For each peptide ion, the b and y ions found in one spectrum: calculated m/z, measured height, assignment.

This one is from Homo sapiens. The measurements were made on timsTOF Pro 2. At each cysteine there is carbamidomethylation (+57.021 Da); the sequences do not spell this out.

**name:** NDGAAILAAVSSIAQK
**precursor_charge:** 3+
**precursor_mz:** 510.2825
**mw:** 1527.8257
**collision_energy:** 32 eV
  346.208 / 63 y3
  358.136 / 62 b4
  429.173 / 91 b5
  459.293 / 69 y4
  542.257 / 44 b6
  546.325 / 82 y5
  633.357 / 100 y6
  655.341 / 51 b7
  726.378 / 22 b8
  732.425 / 55 y7
  803.462 / 26 y8
  874.499 / 29 y9

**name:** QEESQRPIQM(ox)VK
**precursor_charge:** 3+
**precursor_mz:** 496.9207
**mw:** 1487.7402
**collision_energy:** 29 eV
  393.217 / 74 y3
  444.260 / 89 y7(2+)
  508.289 / 96 y8(2+)
  521.275 / 69 y4
  548.773 / 99 b9(2+)
  551.805 / 100 y9(2+)
  616.327 / 75 y10(2+)
  634.359 / 41 y5
  671.825 / 56 b11(2+)
  680.848 / 49 y11(2+)
  731.412 / 53 y6
  968.480 / 58 b8

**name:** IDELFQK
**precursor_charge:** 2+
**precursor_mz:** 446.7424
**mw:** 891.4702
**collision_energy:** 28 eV
  275.171 / 10 y2
  358.161 / 48 b3
  422.240 / 60 y3
  535.324 / 56 y4
  664.366 / 34 y5
  746.372 / 63 b6
  779.393 / 100 y6

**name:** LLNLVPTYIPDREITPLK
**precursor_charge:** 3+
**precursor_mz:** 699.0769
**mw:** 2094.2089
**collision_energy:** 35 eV
  341.218 / 64 b3
  357.250 / 35 y3
  454.302 / 40 b4
  458.297 / 36 y4
  553.371 / 21 b5
  762.925 / 25 b13(2+)
  771.930 / 100 y13(2+)
  821.464 / 42 y14(2+)
  856.525 / 29 y7
  878.006 / 66 y15(2+)
  935.028 / 70 y16(2+)
  991.570 / 46 y17(2+)
  1068.605 / 52 y9
  1524.842 / 21 b13